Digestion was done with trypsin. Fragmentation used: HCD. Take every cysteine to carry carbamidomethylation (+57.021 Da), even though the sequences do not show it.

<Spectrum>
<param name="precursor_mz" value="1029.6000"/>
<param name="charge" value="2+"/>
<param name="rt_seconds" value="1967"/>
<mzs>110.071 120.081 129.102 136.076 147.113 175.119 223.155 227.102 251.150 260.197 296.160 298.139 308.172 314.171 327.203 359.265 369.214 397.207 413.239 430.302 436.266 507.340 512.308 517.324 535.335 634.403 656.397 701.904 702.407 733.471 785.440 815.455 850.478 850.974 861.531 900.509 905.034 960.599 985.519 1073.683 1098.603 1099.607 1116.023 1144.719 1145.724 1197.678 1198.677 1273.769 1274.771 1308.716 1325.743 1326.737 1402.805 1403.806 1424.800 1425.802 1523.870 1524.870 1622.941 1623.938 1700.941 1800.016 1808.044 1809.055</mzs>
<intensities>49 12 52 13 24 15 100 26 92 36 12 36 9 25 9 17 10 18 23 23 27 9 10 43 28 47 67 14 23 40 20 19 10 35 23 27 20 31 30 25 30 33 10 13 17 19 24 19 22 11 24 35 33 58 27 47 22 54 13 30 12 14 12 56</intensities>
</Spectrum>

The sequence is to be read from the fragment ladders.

In neutral form, the 2+ precursor at m/z 1029.6000 has a mass of 2057.185 Da.

The y series is read from the C-terminus and starts from water plus a proton (19.018):
y1 147.113: +128.095 = K
y2 260.197: +113.084 = L/I
y3 359.265: +99.068 = V
y4 430.302: +71.037 = A
y6 656.397: +226.095 = a gap consistent with E + P
y7 785.440: +129.043 = E
y9 985.519: +200.079 = a gap consistent with A + E
y10 1098.603: +113.084 = L/I
y11 1197.678: +99.075 = V
y13 1424.800: +227.122 = a gap consistent with A + R, or L/I + N, or Q + V
y14 1523.870: +99.070 = V
y15 1622.941: +99.071 = V
y17 1808.044: +185.103 = a gap consistent with G + K
MH+ - last y ion: 250.15 = a gap consistent with H + L/I

With a proton (1.007) as the starting point, the b ladder from the N-terminus reads:
b2 251.150: +250.143 = a gap consistent with H + L/I
b3 308.172: +57.022 = G
b4 436.266: +128.094 = K
b5 535.335: +99.069 = V
b6 634.403: +99.068 = V
b7 733.471: +99.068 = V
b8 861.531: +128.060 = Q
b9 960.599: +99.068 = V
b10 1073.683: +113.084 = L/I
b11 1144.719: +71.036 = A
b12 1273.769: +129.050 = E
b13 1402.805: +129.036 = E

From these steps alone: <250.143>GKVVVQVLAEE<226.095>AVLK. L = Leu or Ile.

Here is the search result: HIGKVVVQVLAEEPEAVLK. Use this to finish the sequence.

250.143 = HI (calculated 250.143)
226.095 = PE (calculated 226.095)
Total: 2057.188 Da calculated, 2057.185 Da from the precursor.

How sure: 99%
Ion assignments:
223.155	a2
251.150	b2
656.397	y6
129.102	y1-H2O
110.071	Imm-H
1425.802	y13 iso1
634.403	b6
517.324	b5-H2O
733.471	b7
260.197	y2
298.139	int PEA
1402.805	b13
1099.607	y10 iso1
960.599	b9
1098.603	y10
985.519	y9
535.335	b5
1424.800	y13
436.266	b4
227.102	int EP
1073.683	b10
314.171	int LAE
147.113	y1
1198.677	y11 iso1
861.531	b8
413.239	int VLAE
702.407	b13²⁺ iso1
430.302	y4
1523.870	y14
1274.771	b12 iso1
785.440	y7
1273.769	b12
1197.678	y11
397.207	int PEAV
359.265	y3
1145.724	b11 iso1
701.904	b13²⁺
1144.719	b11
1622.941	y15
1808.044	y17
296.160	int LAE-H2O
1308.716	y12-NH3
850.478	b16²⁺
327.203	int VVQ
308.172	b3
507.340	a5